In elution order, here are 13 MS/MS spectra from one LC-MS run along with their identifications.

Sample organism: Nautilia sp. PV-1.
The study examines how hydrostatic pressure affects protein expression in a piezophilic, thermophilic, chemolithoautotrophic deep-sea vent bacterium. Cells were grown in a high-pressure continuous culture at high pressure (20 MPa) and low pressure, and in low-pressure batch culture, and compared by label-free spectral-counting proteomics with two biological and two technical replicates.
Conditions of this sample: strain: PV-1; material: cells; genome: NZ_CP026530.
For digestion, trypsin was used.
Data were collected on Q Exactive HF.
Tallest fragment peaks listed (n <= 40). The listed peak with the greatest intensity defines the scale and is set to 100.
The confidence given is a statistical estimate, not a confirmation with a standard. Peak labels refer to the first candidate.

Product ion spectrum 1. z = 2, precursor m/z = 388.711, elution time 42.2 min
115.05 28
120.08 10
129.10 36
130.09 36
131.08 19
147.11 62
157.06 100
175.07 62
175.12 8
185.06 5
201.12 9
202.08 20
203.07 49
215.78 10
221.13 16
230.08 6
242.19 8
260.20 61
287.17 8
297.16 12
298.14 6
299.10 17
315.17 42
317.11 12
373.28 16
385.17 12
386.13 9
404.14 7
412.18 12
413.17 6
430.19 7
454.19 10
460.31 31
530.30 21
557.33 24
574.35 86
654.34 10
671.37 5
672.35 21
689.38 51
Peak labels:
* 147.11 = y(1) +K
* 260.20 = y(2) +L
* 373.28 = y(3) +L
* 460.31 = y(4) +S
* 574.35 = y(5) +N
* 689.38 = y(6) +D
* 203.07 = b(2) +SD
* 317.11 = b(3) +N
* 404.14 = b(4) +S
* 129.10 = y(1)-H2O
* 130.09 = y(1)-NH3
* 242.19 = y(2)-H2O
* 557.33 = y(5)-NH3
* 671.37 = y(6)-H2O
* 672.35 = y(6)-NH3
* 185.06 = b(2)-H2O
* 299.10 = b(3)-H2O
* 386.13 = b(4)-H2O
* 175.07 = a(2)
* 201.12 = int(SL)
* 202.08 = int(NS)
* 230.08 = int(DN)
* 297.16 = int(NSL-H2O)
* 315.17 = int(NSL)
* 430.19 = int(DNSL)
Peptide call: SDNSLLK (confident, 99%)
Modifications: none
Elemental formula: C32H57N9O13
Explained intensity: 72%
From protein: 5-methyltetrahydropteroyltriglutamate--homocysteine methyltransferase (metE, B9L8D5)

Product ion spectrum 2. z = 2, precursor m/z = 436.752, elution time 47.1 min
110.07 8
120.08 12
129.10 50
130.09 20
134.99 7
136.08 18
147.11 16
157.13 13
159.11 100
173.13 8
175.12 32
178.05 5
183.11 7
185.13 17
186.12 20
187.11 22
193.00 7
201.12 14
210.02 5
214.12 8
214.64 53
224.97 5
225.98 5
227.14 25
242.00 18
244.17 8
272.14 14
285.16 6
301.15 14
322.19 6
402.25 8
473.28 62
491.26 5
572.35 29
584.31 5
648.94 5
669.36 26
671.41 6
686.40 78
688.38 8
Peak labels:
* 175.12 = y(1) +R
* 402.25 = y(3) +IN
* 473.28 = y(4) +A
* 572.35 = y(5) +V
* 686.40 = y(6) +N
* 187.11 = b(2) +SV
* 301.15 = b(3) +N
* 272.14 = y(2)-NH3
* 669.36 = y(6)-NH3
* 159.11 = a(2)
* 157.13 = int(AI-CO)
* 185.13 = int(AI)
* 186.12 = int(VN-CO)
* 214.12 = int(VN)
* 285.16 = int(NVA)
Peptide call: SVNVAINR (confident, 99%)
Modifications: none
Elemental formula: C36H65N13O12
Explained intensity: 58%
From protein: DNA-binding response regulator PhoB (phoB, B9L7X1)

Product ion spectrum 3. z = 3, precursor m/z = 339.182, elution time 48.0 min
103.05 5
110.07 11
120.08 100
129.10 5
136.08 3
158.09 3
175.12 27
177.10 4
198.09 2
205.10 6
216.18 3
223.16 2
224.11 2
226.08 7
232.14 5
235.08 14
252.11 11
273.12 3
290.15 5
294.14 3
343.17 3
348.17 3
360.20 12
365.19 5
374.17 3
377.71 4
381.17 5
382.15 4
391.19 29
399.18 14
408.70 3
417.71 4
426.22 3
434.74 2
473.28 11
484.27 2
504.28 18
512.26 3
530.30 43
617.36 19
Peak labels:
* 175.12 = y(1) +R
* 290.15 = y(2) +D
* 391.19 = y(3) +T
* 504.28 = y(4) +I
* 617.36 = y(5) +L
* 377.71 = y(6)++ +H
* 434.74 = y(7)++ +N
* 399.18 = b(3) +FNH
* 512.26 = b(4) +L
* 158.09 = y(1)-NH3
* 273.12 = y(2)-NH3
* 374.17 = y(3)-NH3
* 426.22 = y(7)-NH3++
* 381.17 = b(3)-H2O
* 382.15 = b(3)-NH3
* 484.27 = a(4)
* 224.11 = int(NH-CO)
* 252.11 = int(NH)
* 365.19 = int(NHL)
* 110.07 = imm. H
* 120.08 = imm. F
Peptide call: FNHLITDR (confident, 99%)
Modifications: none
Elemental formula: C45H70N14O13
Explained intensity: 67%
From protein: 6,7-dimethyl-8-ribityllumazine synthase (ribH, B9L729)

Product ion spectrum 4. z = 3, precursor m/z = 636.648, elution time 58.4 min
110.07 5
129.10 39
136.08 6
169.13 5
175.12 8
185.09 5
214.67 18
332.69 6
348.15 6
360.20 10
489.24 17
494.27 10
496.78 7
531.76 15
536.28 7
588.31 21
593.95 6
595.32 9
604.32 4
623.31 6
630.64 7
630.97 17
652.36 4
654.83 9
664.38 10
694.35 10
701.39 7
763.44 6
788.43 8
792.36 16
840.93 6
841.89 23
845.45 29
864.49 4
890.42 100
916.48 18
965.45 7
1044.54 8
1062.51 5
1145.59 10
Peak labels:
* 175.12 = y(1) +R
* 494.27 = y(4) +FAT
* 623.31 = y(5) +E
* 694.35 = y(6) +A
* 654.83 = y(11)++
* 792.36 = y(13)++ +C[Carbamidomethyl]D
* 841.89 = y(14)++ +V
* 890.42 = y(15)++ +P
* 593.95 = y(15)+++
* 630.64 = precursor-H2O+++
* 630.97 = precursor-NH3+++
* 348.15 = int(AEF)
Peptide call: KPVC[Carbamidomethyl]DREETVAEFATR (confident, 99%)
Modifications: carbamidomethylation on C4
Elemental formula: C80H130N24O28S
Explained intensity: 42%
From protein: Coproporphyrinogen III oxidase (hemG, B9L5N9)
Probable co-eluting peptide: KVLGEHVTQAGSLVEANR (3+), giving y(3) 360.20, y(4) 489.24, y(5) 588.31, b(6) 664.38, y(6) 701.39, b(7) 763.44, y(7) 788.43, y(8) 845.45, b(8) 864.49, y(9) 916.48, y(10) 1044.54, y(11) 1145.59

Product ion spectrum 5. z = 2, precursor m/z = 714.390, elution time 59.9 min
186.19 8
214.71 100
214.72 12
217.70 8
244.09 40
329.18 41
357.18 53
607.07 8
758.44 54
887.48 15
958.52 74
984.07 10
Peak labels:
* 758.44 = y(7)
* 887.48 = y(8) +E
* 958.52 = y(9) +A
* 244.09 = b(3) +AGD
* 357.18 = b(4) +L
* 329.18 = a(4)
Peptide call: AGDLIAEPIKGESK (probable, 90%)
Modifications: none
Elemental formula: C62H106N16O22
Explained intensity: 65%
From protein: DNA-directed RNA polymerase subunit beta' (rpoC, B9L7J7)

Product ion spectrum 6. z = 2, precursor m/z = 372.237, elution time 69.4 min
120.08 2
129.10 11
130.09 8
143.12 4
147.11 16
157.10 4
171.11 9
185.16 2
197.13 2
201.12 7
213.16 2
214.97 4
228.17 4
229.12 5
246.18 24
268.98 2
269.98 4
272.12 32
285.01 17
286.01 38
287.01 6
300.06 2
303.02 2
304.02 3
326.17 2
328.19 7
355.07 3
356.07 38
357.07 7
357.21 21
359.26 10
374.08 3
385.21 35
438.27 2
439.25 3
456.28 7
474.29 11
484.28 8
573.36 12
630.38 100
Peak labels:
* 147.11 = y(1) +K
* 246.18 = y(2) +V
* 359.26 = y(3) +I
* 474.29 = y(4) +D
* 573.36 = y(5) +V
* 630.38 = y(6) +G
* 171.11 = b(2) +IG
* 385.21 = b(4) +VD
* 129.10 = y(1)-H2O
* 130.09 = y(1)-NH3
* 228.17 = y(2)-H2O
* 456.28 = y(4)-H2O
* 143.12 = a(2)
* 357.21 = a(4)
* 157.10 = int(GV)
* 185.16 = int(IV-CO)
* 201.12 = int(DI-CO)
* 213.16 = int(IV)
* 229.12 = int(DI)
* 272.12 = int(GVD)
* 328.19 = int(VDI)
Peptide call: IGVDIVK (confident, 99%)
Modifications: none
Elemental formula: C34H62N8O10
Explained intensity: 69%
From protein: Chaperonin GroEL (groEL, B9L698)

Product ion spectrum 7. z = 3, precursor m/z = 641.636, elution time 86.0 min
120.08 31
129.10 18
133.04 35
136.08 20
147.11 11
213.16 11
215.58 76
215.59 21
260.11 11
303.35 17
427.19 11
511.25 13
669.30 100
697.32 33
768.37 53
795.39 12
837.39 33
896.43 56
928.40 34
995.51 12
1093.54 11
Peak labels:
* 147.11 = y(1) +K
* 795.39 = y(6)
* 896.43 = y(7) +T
* 995.51 = y(8) +V
* 669.30 = b(5)
* 768.37 = b(6) +V
* 928.40 = b(7) +C[Carbamidomethyl]
* 129.10 = y(1)-H2O
* 260.11 = int(VC[Carbamidomethyl])
* 120.08 = imm. F
* 133.04 = imm. C(cam)
* 136.08 = imm. Y
Peptide call: RFYSDVC[Carbamidomethyl]VTEQEYVK (probable, 90%)
Modifications: carbamidomethylation on C7
Elemental formula: C85H127N21O28S
Explained intensity: 64%
From protein: Elongation factor Ts (tsf, B9L8B2)

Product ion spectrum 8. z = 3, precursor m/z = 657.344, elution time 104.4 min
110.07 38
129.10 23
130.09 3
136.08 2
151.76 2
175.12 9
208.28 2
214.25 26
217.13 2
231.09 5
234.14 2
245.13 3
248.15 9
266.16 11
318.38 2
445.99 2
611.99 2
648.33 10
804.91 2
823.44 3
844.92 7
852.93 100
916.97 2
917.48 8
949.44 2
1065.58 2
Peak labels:
* 175.12 = y(1) +R
* 823.44 = y(6)
* 852.93 = y(13)++
* 266.16 = b(2) +HK
* 248.15 = b(2)-H2O
* 217.13 = int(PF-CO)
* 245.13 = int(PF)
* 110.07 = imm. H
* 136.08 = imm. Y
Peptide call: HKPFFNGYRPQFYIR (probable, 90%)
Modifications: none
Elemental formula: C96H132N26O20
Explained intensity: 63%
From protein: Elongation factor Tu (tuf, B9L7I8)

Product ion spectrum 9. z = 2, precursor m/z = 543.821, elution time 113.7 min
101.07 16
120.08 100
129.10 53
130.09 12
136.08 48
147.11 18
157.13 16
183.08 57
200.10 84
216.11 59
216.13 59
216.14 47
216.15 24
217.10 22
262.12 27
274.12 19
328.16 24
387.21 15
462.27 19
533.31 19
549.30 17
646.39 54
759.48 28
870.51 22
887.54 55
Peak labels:
* 147.11 = y(1) +K
* 533.31 = y(4) +C[Carbamidomethyl]IL
* 646.39 = y(5) +L
* 759.48 = y(6) +I
* 887.54 = y(7) +Q
* 200.10 = b(2) +AQ
* 328.16 = b(3) +Q
* 129.10 = y(1)-H2O
* 130.09 = y(1)-NH3
* 870.51 = y(7)-NH3
* 183.08 = b(2)-NH3
* 274.12 = int(LC[Carbamidomethyl])
* 387.21 = int(ILC[Carbamidomethyl])
* 101.07 = imm. Q
Peptide call: AQQILC[Carbamidomethyl]ILK (confident, 99%)
Modifications: carbamidomethylation on C6
Elemental formula: C48H87N13O13S
Explained intensity: 52%
From protein: RNA-metabolising metallo-beta-lactamase (NAMH_0765, B9L960)

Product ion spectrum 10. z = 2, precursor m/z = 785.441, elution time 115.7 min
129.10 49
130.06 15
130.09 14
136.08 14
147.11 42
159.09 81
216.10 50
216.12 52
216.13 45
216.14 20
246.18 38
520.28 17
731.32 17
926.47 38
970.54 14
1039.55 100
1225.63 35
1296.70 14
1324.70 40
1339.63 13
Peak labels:
* 147.11 = y(1) +K
* 246.18 = y(2) +V
* 926.47 = b(9)
* 1039.55 = b(10) +L
* 520.28 = b(10)++
* 1225.63 = b(11) +W
* 1324.70 = b(12) +V
* 129.10 = y(1)-H2O
* 130.09 = y(1)-NH3
* 1296.70 = a(12)
* 159.09 = imm. W
Peptide call: RVAEELGGNLWVVK (probable, 90%)
Modifications: none
Elemental formula: C71H116N20O20
Explained intensity: 66%
From protein: Succinate--CoA ligase [ADP-forming] subunit beta (sucC, B9L5I6)

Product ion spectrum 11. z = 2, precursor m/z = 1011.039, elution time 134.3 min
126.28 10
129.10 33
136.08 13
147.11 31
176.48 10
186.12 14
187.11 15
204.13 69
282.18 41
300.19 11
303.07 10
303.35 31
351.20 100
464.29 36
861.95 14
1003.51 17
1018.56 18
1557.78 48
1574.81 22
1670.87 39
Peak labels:
* 147.11 = y(1) +K
* 204.13 = y(2) +G
* 351.20 = y(3) +F
* 464.29 = y(4) +I
* 1018.56 = y(10)
* 1574.81 = y(15)
* 187.11 = b(2) +VS
* 300.19 = b(3) +I
* 1557.78 = b(15)
* 1670.87 = b(16) +I
* 129.10 = y(1)-H2O
* 186.12 = y(2)-H2O
* 282.18 = b(3)-H2O
Peptide call: VSIFGVEDRPGISAEIFGK (probable, 90%)
Modifications: none
Elemental formula: C92H145N23O28
Explained intensity: 82%
From protein: Aspartokinase (NAMH_1214, B9LAF0)

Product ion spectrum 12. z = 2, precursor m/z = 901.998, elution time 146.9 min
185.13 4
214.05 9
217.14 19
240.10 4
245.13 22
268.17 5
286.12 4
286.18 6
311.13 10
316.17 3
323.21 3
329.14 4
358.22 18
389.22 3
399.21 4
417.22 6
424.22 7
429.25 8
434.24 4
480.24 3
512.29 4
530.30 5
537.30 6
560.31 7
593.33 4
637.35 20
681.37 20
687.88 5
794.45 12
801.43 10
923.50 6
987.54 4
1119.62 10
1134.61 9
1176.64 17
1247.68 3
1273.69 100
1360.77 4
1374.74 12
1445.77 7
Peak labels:
* 681.37 = y(5)
* 794.45 = y(6) +I
* 923.50 = y(7) +E
* 1119.62 = y(9) +PV
* 560.31 = y(9)++
* 1176.64 = y(10) +G
* 1273.69 = y(11) +P
* 637.35 = y(11)++
* 1374.74 = y(12) +T
* 687.88 = y(12)++
* 1445.77 = y(13) +A
* 245.13 = b(2) +MI
* 358.22 = b(3) +L
* 429.25 = b(4) +A
* 530.30 = b(5) +T
* 512.29 = b(5)-H2O
* 217.14 = a(2)
* 185.13 = int(LA)
* 268.17 = int(LAT-H2O)
* 286.18 = int(LAT)
* 480.24 = int(PGPVE)
* 593.33 = int(PGPVEI)
Peptide call: MILATPGPVEIPYFVR (confident, 99%)
Modifications: none
Elemental formula: C86H135N19O21S
Explained intensity: 76%
From protein: Aminotransferase (NAMH_1684, B9L6S6)

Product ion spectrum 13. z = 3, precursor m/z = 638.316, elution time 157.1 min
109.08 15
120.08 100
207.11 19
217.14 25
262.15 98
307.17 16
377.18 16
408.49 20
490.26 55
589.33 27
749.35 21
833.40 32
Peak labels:
* 262.15 = y(2) +SR
* 377.18 = y(3) +D
* 490.26 = y(4) +L
* 589.33 = y(5) +V
* 833.40 = y(7) +DE
* 749.35 = b(6)
* 217.14 = a(2)
* 120.08 = imm. F
Peptide call: MIFIEDIFADEVLDSR (probable, 90%)
Modifications: none
Elemental formula: C86H133N19O28S
Explained intensity: 84%
From protein: Enolase (eno, B9L7U3)